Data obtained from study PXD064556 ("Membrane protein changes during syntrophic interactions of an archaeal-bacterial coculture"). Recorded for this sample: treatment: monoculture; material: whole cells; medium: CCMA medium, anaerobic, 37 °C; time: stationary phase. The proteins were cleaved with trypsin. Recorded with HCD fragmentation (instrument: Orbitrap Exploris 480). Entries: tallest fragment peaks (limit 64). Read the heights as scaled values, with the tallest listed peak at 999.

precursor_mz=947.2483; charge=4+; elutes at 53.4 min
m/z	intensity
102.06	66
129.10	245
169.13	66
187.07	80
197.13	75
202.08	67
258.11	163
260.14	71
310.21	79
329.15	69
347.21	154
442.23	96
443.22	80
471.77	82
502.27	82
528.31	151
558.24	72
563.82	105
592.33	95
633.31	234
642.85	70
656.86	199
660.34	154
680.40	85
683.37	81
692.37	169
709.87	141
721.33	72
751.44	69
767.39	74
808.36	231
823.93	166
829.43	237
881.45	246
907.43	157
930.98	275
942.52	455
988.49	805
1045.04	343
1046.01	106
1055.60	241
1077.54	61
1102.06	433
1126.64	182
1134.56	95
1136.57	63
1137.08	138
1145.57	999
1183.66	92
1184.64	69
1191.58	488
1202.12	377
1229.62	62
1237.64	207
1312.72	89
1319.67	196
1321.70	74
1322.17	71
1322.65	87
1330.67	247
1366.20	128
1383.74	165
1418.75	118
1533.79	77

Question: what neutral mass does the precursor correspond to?
(m/z − 1.00728) × 4 = 3784.964 Da.

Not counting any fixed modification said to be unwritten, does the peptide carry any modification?
None to report.

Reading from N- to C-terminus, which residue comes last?
R, that is, arginine.

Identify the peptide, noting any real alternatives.
MKLMEPVILAGEALSNIDVDIDVKGGGIVSQMDATR (0.99)

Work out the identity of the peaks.
347.21 -> y3 | 721.33 -> y6 | 808.36 -> y7 | 907.43 -> y8 | 1077.54 -> y10 | 1134.56 -> y11 | 1191.58 -> y12 | 1319.67 -> y13 | 660.34 -> y13(2+) | 1418.75 -> y14 | 709.87 -> y14(2+) | 1533.79 -> y15 | 767.39 -> y15(2+) | 823.93 -> y16(2+) | 881.45 -> y17(2+) | 930.98 -> y18(2+) | 988.49 -> y19(2+) | 1045.04 -> y20(2+) | 1102.06 -> y21(2+) | 1145.57 -> y22(2+) | 1202.12 -> y23(2+) | 1237.64 -> y24(2+) | 1330.67 -> y26(2+) | 1366.20 -> y27(2+) | 260.14 -> b2 | 633.31 -> b5 | 829.43 -> b7 | 942.52 -> b8 | 471.77 -> b8(2+) | 1055.60 -> b9 | 528.31 -> b9(2+) | 1126.64 -> b10 | 563.82 -> b10(2+) | 1183.66 -> b11 | 592.33 -> b11(2+) | 1312.72 -> b12 | 656.86 -> b12(2+) | 1383.74 -> b13 | 692.37 -> b13(2+) | 1136.57 -> y22-H2O(2+) | 1137.08 -> y22-NH3(2+) | 1322.17 -> y26-NH3(2+) | 683.37 -> b13-H2O(2+) | 169.13 -> int PV-CO | 187.07 -> int GE | 197.13 -> int PV | 202.08 -> int SN | 258.11 -> int AGE | 310.21 -> int PVI | 329.15 -> int AGEA | 442.23 -> int NIDV | 443.22 -> int IDVD | 502.27 -> int KLME | 102.06 -> immonium E

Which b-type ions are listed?
b2, b5, b7, b8, b9, b10, b11, b12 and b13.

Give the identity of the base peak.
mz=1145.57; ion=y22(2+); description=the last 22 residues (SNIDVDIDVKGGGIVSQMDATR), charge 2+

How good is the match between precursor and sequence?
That is an error of +6.0 ppm, since the calculated m/z is 947.2426.

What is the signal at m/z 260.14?
That's b2 at m/z 260.14, in other words the first 2 residues (MK), charge 1+.